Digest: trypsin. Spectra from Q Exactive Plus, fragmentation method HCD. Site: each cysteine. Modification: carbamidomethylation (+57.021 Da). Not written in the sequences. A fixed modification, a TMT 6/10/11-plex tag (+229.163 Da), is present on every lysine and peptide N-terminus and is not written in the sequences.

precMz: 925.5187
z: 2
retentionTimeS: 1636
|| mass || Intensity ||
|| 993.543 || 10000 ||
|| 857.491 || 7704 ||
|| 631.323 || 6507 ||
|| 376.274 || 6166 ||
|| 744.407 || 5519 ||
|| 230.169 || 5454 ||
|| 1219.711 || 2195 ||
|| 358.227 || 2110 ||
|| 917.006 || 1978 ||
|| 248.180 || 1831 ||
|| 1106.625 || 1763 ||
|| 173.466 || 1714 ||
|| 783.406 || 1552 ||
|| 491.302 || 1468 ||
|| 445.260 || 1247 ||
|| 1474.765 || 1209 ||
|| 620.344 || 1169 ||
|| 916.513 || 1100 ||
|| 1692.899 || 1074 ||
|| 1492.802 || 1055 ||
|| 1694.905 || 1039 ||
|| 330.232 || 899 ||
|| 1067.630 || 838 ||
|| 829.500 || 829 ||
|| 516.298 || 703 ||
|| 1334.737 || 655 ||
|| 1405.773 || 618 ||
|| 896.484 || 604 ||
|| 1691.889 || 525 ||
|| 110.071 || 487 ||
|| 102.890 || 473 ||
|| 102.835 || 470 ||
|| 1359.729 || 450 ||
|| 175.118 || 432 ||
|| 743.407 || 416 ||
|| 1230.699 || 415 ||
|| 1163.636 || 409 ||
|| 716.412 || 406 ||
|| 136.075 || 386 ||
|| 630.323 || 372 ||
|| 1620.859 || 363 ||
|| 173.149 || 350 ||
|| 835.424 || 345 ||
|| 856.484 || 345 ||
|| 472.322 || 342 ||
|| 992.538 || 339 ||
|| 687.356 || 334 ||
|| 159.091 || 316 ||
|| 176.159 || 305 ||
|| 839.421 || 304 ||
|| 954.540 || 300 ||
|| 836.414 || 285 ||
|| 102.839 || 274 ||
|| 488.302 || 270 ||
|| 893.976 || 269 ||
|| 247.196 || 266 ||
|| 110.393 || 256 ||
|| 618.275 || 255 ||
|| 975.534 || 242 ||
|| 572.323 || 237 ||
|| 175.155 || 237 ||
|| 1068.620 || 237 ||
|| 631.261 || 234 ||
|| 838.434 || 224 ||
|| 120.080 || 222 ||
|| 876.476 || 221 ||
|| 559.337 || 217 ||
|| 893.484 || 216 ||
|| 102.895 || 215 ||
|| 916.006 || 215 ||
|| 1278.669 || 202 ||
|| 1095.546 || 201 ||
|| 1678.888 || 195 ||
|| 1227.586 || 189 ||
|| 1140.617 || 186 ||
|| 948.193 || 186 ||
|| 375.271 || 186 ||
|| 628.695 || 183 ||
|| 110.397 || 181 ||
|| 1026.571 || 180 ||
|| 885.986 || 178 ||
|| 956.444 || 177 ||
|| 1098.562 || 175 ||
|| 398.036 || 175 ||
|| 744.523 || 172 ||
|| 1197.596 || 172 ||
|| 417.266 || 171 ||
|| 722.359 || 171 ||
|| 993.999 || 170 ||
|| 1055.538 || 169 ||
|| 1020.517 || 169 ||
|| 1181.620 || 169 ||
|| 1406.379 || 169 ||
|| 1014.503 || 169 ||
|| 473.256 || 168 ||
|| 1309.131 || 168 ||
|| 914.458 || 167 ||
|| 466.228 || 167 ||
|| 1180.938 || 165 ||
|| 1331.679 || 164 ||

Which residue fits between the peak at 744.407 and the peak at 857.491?
Gap 113.084: leucine or isoleucine (L/I), residue mass 113.084.

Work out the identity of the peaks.
imm(Y) (136.075), whole tag (230.169), a1 (330.232), b1 (358.227), y1 (376.274), a2 (417.266), b2 (445.260), a3 (488.302), y2 (491.302), b3 (516.298), int PLYED (618.275), y3 (620.344), b4 (631.323), a5 (716.412), b5 (744.407), y4 (783.406), a6 (829.500), b6 (857.491), y5 (896.484), prec-H2O^2 (916.513), prec-NH3^2 (917.006), b7 (954.540), y6-H2O (975.534), y6 (993.543), b8 (1067.630), y7 (1106.625), y8 (1219.711), b9 (1230.699), y9 (1334.737), b10 (1359.729), y10 (1405.773), b11 (1474.765), y11 (1492.802)

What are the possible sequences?
QSADLLPLYEDK [firm]

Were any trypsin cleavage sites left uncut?
It has none.